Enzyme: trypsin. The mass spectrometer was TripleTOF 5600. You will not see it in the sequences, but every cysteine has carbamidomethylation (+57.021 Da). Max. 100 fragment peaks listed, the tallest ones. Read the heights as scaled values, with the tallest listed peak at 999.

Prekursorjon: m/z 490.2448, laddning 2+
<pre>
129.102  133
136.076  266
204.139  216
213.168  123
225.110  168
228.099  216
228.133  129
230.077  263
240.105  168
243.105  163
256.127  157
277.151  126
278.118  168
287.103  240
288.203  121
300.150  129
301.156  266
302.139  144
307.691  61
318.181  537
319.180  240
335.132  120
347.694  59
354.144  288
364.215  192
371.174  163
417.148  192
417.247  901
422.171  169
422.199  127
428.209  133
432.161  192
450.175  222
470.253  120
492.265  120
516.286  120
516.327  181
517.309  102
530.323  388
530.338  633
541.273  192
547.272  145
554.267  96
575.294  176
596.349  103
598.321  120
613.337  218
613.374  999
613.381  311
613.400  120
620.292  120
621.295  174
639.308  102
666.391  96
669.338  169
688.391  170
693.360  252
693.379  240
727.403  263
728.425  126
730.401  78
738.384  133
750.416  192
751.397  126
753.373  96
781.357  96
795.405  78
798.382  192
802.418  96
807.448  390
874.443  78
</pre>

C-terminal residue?
Lysine, i.e. K.

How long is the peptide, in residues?
Peptide length = 10 residues.

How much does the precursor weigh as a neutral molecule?
Taking the proton mass 1.00728 off the m/z and then multiplying by 2 gives 978.475 Da.

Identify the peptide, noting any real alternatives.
{"DGGGYIVNGK": "confident, 99%"}

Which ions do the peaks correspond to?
{"y1-18": 129.102, "imm Y": 136.076, "b3": 230.077, "b4": 287.103, "y3-17": 301.156, "y3": 318.181, "y4": 417.247, "y5": 530.323, "y6": 693.379, "y7": 750.416, "y8": 807.448}

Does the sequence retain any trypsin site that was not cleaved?
Zero.

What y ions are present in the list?
y3, y4, y5, y6, y7 and y8.